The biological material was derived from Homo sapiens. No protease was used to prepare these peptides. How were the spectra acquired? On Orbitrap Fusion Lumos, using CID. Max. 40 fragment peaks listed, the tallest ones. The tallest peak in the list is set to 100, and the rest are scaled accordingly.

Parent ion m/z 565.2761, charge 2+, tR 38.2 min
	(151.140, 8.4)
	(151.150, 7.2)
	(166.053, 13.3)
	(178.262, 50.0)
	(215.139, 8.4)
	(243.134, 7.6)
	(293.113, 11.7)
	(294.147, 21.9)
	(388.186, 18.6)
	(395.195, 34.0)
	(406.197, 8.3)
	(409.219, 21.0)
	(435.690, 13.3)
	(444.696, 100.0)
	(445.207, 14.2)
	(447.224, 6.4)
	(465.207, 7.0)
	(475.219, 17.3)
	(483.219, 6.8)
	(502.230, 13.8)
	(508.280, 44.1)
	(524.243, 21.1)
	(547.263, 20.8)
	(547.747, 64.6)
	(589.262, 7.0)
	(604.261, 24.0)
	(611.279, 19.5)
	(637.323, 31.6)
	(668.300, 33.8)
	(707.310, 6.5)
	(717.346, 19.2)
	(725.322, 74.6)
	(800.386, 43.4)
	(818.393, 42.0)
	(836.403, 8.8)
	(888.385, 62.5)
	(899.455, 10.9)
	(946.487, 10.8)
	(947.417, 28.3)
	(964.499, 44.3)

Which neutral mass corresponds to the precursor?
Evaluating 2 × (m/z − 1.00728) gives 1128.538 Da.

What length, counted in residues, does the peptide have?
9 residues long.

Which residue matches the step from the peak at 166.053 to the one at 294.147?
Gap 128.094: lysine (K), residue mass 128.095.

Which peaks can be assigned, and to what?
166.053 is y1+ | 294.147 is y2+ | 395.195 is y3+ | 475.219 is b4-H2O+ | 508.280 is y4+ | 604.261 is b5-H2O+ | 637.323 is y5+ | 717.346 is b6-H2O+ | 800.386 is y6+ | 818.393 is b7-H2O+ | 836.403 is b7+ | 899.455 is y7+ | 946.487 is b8-H2O+ | 964.499 is b8+

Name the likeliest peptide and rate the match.
ETVYELTKM[Oxidation] [confident, 99%]
Probable second peptide in the scan: EIYGGSDSRF (2+, m/z 565.76): 243.134 is b2+ | 406.197 is b3+ | 409.219 is y3+ | 524.243 is y4+ | 611.279 is y5+ | 668.300 is y6+ | 725.322 is y7+ | 888.385 is y8+